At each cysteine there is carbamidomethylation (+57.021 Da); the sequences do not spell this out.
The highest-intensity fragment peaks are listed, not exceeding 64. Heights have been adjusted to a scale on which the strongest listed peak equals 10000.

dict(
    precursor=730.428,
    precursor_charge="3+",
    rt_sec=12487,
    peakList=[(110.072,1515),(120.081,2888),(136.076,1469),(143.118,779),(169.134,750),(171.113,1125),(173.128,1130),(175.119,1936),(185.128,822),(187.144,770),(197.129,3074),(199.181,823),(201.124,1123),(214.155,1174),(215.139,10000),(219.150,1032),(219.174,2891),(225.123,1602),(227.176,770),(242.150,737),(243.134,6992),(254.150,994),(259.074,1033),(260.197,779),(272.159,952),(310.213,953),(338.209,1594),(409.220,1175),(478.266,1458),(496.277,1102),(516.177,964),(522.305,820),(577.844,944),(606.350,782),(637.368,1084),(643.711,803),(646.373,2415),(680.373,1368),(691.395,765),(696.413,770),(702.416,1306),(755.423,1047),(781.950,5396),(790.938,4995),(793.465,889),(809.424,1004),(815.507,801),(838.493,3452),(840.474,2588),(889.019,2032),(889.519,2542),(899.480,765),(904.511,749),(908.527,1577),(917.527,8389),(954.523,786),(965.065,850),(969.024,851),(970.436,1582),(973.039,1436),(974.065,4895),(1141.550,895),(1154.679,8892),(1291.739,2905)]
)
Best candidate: ELLGTITAVHPEIISVLLDR (0.99)
PTMs: none
Backbone bonds with an ion: 10 of 19
Taxon: Homo sapiens
Residues the ladder does not order: E1-L2, T7-V9, P11-I13, S15-D19
Matched peaks:
ion	m/z
H immonium	110.07
int. LG-28	143.12
int. LG	171.11
int. IS-28	173.13
y(1)	175.12
int. LL-28	199.18
int. IS	201.12
a(2)	215.14
b(2)-18	225.12
int. LL	227.18
b(2)	243.13
int. LGT-18	254.15
int. LGT	272.16
b(3)-18	338.21
int. TAVH	409.22
b(5)-18	496.28
y(10)^2	577.84
y(11)-18^2	637.37
y(11)^2	646.37
y(6)	702.42
y(14)^2	781.95
y(7)	815.51
y(15)^2	838.49
y(16)^2	889.02
y(16)^2 isotope	889.52
y(17)-18^2	908.53
y(17)^2	917.53
y(18)-18^2	965.07
y(18)^2	974.07
y(10)	1154.68
y(11)	1291.74

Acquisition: The sample was obtained from Homo sapiens. Experimental condition: material: FFPE prostate tissue; extract: whole cell protein extract; method: super-SILAC spike-in, SAX fractionation, Q Exactive. Protease used: trypsin. Ion dissociation was performed by HCD.